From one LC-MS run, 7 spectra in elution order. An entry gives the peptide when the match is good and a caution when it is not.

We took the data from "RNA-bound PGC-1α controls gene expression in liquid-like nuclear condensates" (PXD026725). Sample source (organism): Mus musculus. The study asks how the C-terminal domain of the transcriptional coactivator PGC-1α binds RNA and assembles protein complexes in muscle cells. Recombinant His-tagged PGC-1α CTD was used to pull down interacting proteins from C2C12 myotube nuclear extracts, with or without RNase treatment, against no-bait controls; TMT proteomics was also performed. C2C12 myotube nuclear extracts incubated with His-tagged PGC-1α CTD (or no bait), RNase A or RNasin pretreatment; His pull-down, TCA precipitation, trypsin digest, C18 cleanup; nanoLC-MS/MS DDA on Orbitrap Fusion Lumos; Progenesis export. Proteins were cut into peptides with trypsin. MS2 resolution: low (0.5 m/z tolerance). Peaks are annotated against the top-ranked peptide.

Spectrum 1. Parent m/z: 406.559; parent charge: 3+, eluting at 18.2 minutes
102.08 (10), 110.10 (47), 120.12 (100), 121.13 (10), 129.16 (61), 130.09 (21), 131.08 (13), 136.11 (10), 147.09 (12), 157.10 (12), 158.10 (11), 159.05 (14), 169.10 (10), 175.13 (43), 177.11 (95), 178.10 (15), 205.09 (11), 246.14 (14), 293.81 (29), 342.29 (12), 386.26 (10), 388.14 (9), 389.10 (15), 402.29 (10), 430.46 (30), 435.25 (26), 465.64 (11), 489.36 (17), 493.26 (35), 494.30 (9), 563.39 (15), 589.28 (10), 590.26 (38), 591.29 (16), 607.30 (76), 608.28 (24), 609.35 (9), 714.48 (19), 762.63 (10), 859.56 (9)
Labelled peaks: y1 (175.13), y3 (435.25), y4 (563.39), y6 (762.63), y7 (859.56), y7²⁺ (430.46), y1-H2O (157.10), a1 (102.08), imm. Y (136.11)
Rank 1: (ac)-SSAAPAKKPYR, 0.99
Organism: Mus musculus | Order taken from the database: S1-A4, A6-K7, P9-Y10

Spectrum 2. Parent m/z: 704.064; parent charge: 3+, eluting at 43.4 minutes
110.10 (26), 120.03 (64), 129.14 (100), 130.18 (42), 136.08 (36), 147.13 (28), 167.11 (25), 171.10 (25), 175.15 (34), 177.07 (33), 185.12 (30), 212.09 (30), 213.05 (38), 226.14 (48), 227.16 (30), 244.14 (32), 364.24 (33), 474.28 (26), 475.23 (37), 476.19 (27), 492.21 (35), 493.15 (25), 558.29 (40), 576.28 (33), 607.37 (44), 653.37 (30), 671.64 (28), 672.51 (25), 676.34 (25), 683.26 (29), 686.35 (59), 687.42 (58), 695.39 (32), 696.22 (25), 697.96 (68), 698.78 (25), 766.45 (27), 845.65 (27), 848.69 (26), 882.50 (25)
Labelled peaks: y1 (147.13), y2 (244.14), y8 (882.50), y16²⁺ (848.69), y1-H2O (129.14), y2-H2O (226.14), b2-H2O (213.05)
Rank 1: ETLATSIPKVTSPSPQKTPK, 0.90
Organism: Mus musculus | Order taken from the database: E1-A4, T5-S12, P13-T18

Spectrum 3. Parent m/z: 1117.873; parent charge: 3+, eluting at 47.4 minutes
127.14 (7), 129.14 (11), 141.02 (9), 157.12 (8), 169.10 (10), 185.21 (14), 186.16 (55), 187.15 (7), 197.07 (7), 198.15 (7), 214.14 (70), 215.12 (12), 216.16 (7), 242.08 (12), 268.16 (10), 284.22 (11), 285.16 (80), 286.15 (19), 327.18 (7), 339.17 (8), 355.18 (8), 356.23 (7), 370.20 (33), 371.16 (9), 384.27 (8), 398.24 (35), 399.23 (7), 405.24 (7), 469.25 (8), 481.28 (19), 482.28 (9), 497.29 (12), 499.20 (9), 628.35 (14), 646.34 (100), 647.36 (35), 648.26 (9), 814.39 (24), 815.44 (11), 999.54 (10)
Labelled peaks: y3 (405.24), y6 (646.34), y8 (814.39), b2 (214.14), b3 (285.16), b4 (398.24), b5 (497.29), y6-H2O (628.35), b2-NH3 (197.07), b3-NH3 (268.16), a2 (186.16), a4 (370.20), a5 (469.25), y10 or y20²⁺ (999.54), b4 13C (399.23), y6 13C (647.36), y8 13C (815.44)
Rank 1: NVALVAGDTGNATGLGEQGPTRGTDANPAPGSKEE, 0.60; or none of these, 0.40

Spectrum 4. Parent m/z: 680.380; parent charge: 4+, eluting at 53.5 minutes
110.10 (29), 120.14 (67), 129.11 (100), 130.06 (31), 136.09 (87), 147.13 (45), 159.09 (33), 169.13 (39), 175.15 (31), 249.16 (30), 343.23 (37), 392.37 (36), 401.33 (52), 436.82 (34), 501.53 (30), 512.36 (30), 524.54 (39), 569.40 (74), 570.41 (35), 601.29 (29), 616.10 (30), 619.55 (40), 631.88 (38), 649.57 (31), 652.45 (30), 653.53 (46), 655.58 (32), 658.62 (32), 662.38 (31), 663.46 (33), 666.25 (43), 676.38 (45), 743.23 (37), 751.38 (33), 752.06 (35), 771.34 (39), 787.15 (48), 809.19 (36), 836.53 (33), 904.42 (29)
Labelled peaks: y1 (147.13), y3 (343.23), y5 (569.40), y12²⁺ (653.53), y14²⁺ (751.38), y14³⁺ (501.53), y15²⁺ (787.15), y16²⁺ (836.53), b7²⁺ (401.33), b9²⁺ (524.54), b14²⁺ (771.34), y1-H2O (129.11), y17-H2O³⁺ (601.29), a2 (249.16), imm. H (110.10), imm. F (120.14), imm. Y (136.09), y5 13C (570.41)
Rank 1: YLKGHDSVFVAPVKNQGPVIPEPVK, 0.90
Organism: Mus musculus | Order taken from the database: Y1-S7, V8-F9, P12-V13, N15-I20, P21-E22, P23-V24

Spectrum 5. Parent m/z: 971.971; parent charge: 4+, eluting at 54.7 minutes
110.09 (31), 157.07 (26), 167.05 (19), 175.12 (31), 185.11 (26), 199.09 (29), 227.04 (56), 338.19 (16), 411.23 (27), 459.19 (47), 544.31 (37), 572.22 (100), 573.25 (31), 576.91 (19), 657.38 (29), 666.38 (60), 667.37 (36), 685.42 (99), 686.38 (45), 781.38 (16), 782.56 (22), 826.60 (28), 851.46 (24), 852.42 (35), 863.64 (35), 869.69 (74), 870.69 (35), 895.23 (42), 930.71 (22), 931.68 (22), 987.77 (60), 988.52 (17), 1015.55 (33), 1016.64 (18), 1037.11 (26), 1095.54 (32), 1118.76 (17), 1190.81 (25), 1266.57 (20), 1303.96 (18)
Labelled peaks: y1 (175.12), y5 (666.38), y6 (781.38), y7 (852.42), y8 (1015.55), y9²⁺ (576.91), y11 (1266.57), y15²⁺ (826.60), y16²⁺ (895.23), y18²⁺ (987.77), y19²⁺ (1037.11), y20²⁺ (1118.76), y22²⁺ (1190.81), y24²⁺ (1303.96), y24³⁺ (869.69), b4 (459.19), b5 (572.22), b6 (685.42), b10 (1095.54), y1-H2O (157.07), b8-H2O (851.46), a5 (544.31), a6 (657.38), imm. H (110.09), b5 13C (573.25), b6 13C (686.38), y8 13C (1016.64)
Rank 1: SFSHLLPSPEPSPEGSYVGQHSQGLGGHYADSYLKR, 0.99
Order taken from the database: S1-H4, P7-E10, P11-S12, P13-E14, G15-S16, G19-Q20, S22-L25, S32-K35

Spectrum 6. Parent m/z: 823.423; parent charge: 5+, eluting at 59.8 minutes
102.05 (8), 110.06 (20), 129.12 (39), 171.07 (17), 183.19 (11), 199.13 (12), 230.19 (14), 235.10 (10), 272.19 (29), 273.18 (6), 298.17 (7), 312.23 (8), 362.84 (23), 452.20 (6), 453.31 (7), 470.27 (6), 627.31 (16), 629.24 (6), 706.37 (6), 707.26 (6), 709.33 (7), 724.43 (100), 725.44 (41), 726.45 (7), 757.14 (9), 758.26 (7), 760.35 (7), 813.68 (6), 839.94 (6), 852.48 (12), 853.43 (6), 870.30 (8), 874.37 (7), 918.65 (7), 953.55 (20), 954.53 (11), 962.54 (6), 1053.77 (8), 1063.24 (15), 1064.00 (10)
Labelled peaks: y2 (272.19), y5 (627.31), y6 (724.43), y6²⁺ (362.84), y7 (852.48), y8 (953.55), y19²⁺ (1063.24), y19³⁺ (709.33), b2 (199.13), b3 (312.23), b5 (470.27), b15²⁺ (757.14), b16²⁺ (813.68), y6-H2O (706.37), y6-NH3 (707.26), b5-H2O (452.20), a2 (171.07), imm. H (110.06), y6 13C (725.44), y7 13C (853.43), y8 13C (954.53)
Rank 1: TPLSALGLKPHNPADILLHPTGEEDEGEEVTKPPEEPR, 0.90
Organism: Mus musculus | Order taken from the database: T1-P2, S4-A5, L6-D15, L17-H19, P20-V30, P34-E36, P37-R38

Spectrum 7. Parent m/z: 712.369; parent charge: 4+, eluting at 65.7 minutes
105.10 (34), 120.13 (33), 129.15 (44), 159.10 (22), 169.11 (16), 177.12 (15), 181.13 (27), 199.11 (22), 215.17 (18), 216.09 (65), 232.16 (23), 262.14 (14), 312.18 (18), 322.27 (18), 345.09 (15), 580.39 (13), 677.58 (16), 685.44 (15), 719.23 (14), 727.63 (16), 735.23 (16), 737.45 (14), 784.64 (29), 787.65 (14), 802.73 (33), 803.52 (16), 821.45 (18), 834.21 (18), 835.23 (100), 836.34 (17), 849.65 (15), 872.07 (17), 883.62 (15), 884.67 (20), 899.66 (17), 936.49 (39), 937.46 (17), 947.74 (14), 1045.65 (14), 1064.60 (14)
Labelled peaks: y2 (322.27), y4 (580.39), y6 (821.45), y7 (936.49), y8 (1064.60), y12²⁺ (784.64), y13²⁺ (834.21), y15²⁺ (947.74), y18³⁺ (737.45), y20³⁺ (802.73), b2 (216.09), b3 (345.09), b15²⁺ (835.23), b2-NH3 (199.11), b7-H2O (735.23), imm. F (120.13), y7 13C (937.46)
Rank 1: SQEPPVDLSKVVIEFNKDQLEEFR, 0.99
Organism: Mus musculus | Order taken from the database: S1-Q2, P5-V6, D7-S9, K10-V11, I13-F15, Q19-L20, F23-R24